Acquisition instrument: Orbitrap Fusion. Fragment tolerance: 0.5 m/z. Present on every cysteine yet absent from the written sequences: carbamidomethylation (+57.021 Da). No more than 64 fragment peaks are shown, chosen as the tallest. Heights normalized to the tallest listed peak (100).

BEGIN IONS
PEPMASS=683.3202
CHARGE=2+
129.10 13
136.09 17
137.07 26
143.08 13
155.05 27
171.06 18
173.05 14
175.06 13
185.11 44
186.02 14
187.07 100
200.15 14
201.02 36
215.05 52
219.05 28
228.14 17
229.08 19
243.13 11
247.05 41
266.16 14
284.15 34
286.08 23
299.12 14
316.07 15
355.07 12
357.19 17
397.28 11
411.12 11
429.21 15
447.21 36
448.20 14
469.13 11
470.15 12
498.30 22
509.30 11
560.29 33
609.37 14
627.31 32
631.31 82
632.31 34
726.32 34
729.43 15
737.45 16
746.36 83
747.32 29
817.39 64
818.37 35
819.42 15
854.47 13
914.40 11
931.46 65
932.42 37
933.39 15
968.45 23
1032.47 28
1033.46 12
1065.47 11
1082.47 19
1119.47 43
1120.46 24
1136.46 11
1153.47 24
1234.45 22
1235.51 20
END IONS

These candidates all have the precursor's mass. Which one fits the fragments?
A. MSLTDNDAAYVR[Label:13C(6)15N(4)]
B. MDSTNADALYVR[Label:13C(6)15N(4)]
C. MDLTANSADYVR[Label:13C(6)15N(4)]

Option B. Matched ions (b and y): 8 for A, 13 for B and 8 for C.

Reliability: 99%
Fragment matches:
Y immonium: 136.09
y1: 185.11
a2: 219.05
b2-H2O: 229.08
b2: 247.05
y2-H2O: 266.16
y2: 284.15
b3-H2O: 316.07
y3-H2O: 429.21
y3: 447.21
y3 isotope: 448.20
y4: 560.29
y5: 631.31
y5 isotope: 632.31
y6: 746.36
y6 isotope: 747.32
y7: 817.39
y7 isotope: 818.37
y8-NH3: 914.40
y8: 931.46
y8 isotope: 932.42
y9: 1032.47
y9 isotope: 1033.46
b10-NH3: 1065.47
b10: 1082.47
y10: 1119.47
y10 isotope: 1120.46
a11: 1153.47
y11: 1234.45
y11 isotope: 1235.51